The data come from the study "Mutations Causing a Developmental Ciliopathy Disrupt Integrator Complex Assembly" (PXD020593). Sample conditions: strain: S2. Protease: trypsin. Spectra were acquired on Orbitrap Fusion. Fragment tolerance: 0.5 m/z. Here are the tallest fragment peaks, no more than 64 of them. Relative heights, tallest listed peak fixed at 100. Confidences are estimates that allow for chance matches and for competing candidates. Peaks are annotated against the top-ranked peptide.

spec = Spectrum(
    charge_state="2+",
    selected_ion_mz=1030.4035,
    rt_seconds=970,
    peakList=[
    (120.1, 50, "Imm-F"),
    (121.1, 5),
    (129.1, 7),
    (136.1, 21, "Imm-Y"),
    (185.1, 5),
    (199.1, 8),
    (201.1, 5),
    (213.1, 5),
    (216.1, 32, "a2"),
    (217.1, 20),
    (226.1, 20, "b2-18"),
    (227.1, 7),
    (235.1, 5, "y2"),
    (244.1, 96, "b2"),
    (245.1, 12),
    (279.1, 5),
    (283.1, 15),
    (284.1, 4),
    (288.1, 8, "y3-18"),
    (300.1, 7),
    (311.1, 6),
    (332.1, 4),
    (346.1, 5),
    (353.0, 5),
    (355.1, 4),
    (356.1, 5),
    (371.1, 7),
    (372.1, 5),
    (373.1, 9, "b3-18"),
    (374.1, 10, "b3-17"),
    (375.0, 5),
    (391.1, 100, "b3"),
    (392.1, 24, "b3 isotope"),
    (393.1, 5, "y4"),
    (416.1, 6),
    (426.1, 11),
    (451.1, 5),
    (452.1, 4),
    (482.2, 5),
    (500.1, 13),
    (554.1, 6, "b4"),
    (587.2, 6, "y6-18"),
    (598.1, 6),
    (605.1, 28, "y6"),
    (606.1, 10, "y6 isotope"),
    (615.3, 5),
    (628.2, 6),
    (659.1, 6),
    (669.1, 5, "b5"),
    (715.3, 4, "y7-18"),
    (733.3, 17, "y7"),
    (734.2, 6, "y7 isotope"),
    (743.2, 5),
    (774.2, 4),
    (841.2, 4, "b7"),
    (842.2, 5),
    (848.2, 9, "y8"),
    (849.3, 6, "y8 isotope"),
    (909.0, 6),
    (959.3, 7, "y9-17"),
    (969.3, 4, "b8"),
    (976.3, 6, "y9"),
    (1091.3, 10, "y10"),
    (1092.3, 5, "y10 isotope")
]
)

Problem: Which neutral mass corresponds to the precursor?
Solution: In daltons, 2058.792, from (m/z − 1.00728) × 2.

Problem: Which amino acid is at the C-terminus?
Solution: S, that is, serine.

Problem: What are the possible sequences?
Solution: NEFYDGDQDQDKPDSAES - 99%

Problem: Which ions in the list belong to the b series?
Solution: b2, b3, b4, b5, b7 and b8.

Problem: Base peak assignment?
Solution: mz=391.1; ion=b3; description=the first 3 residues (NEF), charge 1+